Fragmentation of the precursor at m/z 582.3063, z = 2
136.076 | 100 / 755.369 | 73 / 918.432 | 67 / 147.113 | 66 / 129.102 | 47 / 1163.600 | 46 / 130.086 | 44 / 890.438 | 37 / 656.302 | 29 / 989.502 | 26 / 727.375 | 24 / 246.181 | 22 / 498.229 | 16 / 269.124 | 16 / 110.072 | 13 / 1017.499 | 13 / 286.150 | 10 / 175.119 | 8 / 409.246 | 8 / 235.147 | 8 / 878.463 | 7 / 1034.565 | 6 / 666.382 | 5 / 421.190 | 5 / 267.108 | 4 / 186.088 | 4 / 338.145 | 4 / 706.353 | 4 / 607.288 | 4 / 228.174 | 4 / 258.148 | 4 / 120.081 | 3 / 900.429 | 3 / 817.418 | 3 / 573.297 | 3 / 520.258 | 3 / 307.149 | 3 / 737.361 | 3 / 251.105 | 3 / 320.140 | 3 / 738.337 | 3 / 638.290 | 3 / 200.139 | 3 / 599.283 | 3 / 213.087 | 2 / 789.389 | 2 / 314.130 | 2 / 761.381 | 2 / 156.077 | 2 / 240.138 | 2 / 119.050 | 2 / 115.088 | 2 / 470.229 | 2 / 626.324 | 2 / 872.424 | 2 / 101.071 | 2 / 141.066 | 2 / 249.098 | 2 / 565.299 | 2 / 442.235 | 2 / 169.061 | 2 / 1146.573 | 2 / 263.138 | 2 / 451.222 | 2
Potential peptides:
* ERPDTGVYVK (99%)
Mods: none
Precursor mass error: -0.2 ppm
Share of listed intensity explained: 85%
Bonds covered: 8 of 9
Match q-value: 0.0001
From protein: Kinesin-like protein (Kif3b, A0ABK0LAF7)
Protein positions: 168-177
Species: Rattus norvegicus
Observed mass: 1162.598 Da
Order taken from the database: P3-D4
What each peak is:
- y1-H2O, 129.102
- y1-NH3, 130.086
- imm(Y), 136.076
- y1, 147.113
- int PD, 213.087
- y2, 246.181
- int VY, 263.138
- b2-NH3, 269.124
- b2, 286.150
- b6-NH3 2+, 320.140
- y3, 409.246
- b4, 498.229
- prec-H2O 2+, 573.297
- b5, 599.283
- b6-H2O, 638.290
- b6, 656.302
- y6, 666.382
- a7, 727.375
- b7-H2O, 737.361
- b7-NH3, 738.337
- b7, 755.369
- y8, 878.463
- a8, 890.438
- b8-H2O, 900.429
- b8, 918.432
- a9, 989.502
- b9, 1017.499
- y9, 1034.565
- prec, 1163.600

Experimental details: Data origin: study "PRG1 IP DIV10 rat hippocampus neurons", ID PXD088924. In terms of species, the sample is from Rattus norvegicus. The sample: material: primary hippocampal neurons, immunoprecipitate; time: 10 days in vitro. The enzyme used for digestion was trypsin. The spectra were recorded on Q Exactive HF-X. Processing: isotope clusters collapsed and converted to charge 1; other peaks left as measured.